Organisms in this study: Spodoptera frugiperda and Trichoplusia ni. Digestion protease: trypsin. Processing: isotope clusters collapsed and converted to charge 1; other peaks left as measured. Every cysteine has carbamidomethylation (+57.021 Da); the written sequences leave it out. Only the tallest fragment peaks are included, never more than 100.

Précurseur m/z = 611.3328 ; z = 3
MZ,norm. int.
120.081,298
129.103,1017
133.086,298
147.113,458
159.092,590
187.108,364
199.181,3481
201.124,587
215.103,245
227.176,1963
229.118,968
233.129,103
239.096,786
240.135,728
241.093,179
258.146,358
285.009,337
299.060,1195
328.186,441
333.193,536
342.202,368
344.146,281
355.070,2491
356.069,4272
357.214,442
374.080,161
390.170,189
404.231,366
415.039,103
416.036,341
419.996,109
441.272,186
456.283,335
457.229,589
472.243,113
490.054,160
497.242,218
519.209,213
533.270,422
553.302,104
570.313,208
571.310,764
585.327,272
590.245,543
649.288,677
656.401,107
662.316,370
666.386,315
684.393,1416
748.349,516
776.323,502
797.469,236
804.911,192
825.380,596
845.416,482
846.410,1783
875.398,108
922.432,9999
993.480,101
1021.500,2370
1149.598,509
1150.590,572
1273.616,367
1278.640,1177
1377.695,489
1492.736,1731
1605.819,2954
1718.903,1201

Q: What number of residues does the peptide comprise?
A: A total of 15 residues.

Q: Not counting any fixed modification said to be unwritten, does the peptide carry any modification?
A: No modification to report.

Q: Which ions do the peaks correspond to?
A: y7 = 922.432 | a2 = 199.181 | y13 = 1605.819 | y8 = 1021.500 | b2 = 227.176 | y12 = 1492.736 | y14 = 1718.903 | y10 = 1278.640 | y1-H2O = 129.103 | int. ID = 229.118 | int. EK-H2O = 240.135 | y6 = 825.380 | W immonium = 159.092 | int. IDVE = 457.229 | int. ID-CO = 201.124 | int. PYEEA = 590.245 | y2 = 333.193 | y9 = 1149.598 | int. PYEEAW = 776.323 | y1 = 147.113 | int. VEK = 357.214 | int. IDV = 328.186 | y4 = 533.270 | y5 = 662.316 | int. LID = 342.202 | y3 = 404.231 | int. DV-CO = 187.108 | int. EK = 258.146 | int. VEKV = 456.283 | int. DVE = 344.146 | int. DV = 215.103 | int. PYEE = 519.209 | int. PYE = 390.170 | int. LIDV = 441.272 | int. DVEK = 472.243

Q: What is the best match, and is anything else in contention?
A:
#1 ILIDVEKVPYEEAWK: near certain, 99%